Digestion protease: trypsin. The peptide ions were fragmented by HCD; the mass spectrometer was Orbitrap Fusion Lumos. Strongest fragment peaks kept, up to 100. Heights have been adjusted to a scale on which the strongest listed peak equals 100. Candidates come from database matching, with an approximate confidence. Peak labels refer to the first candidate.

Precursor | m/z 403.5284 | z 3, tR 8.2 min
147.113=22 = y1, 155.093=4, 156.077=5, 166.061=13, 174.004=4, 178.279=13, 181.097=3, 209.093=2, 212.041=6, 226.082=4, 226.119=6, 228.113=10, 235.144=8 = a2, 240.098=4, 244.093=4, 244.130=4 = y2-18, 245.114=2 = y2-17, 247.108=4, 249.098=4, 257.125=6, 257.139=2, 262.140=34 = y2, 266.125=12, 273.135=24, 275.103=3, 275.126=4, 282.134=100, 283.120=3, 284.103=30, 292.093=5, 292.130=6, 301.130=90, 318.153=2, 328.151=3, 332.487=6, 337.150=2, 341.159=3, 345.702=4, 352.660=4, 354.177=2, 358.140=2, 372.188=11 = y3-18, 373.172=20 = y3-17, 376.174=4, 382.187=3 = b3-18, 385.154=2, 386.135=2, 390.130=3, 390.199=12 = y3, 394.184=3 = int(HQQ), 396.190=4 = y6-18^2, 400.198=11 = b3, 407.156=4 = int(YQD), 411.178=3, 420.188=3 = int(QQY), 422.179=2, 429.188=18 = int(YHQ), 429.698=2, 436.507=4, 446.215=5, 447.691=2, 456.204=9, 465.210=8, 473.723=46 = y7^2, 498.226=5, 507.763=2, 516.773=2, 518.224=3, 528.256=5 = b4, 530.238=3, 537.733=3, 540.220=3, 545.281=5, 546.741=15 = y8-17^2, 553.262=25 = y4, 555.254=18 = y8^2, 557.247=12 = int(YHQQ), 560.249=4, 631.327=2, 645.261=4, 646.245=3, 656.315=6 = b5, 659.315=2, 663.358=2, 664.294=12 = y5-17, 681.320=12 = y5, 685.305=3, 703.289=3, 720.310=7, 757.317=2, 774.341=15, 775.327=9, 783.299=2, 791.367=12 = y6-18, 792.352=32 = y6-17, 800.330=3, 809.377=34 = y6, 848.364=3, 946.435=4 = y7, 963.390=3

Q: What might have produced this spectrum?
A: VYHQQYQDK - 0.99

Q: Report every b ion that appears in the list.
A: b3, b4 and b5.

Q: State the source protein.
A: Phosphatidylinositol 3-kinase regulatory subunit beta (PIK3R2, O00459, Homo sapiens), residues 448 to 456; the same sequence is also encoded elsewhere (other genes: 1).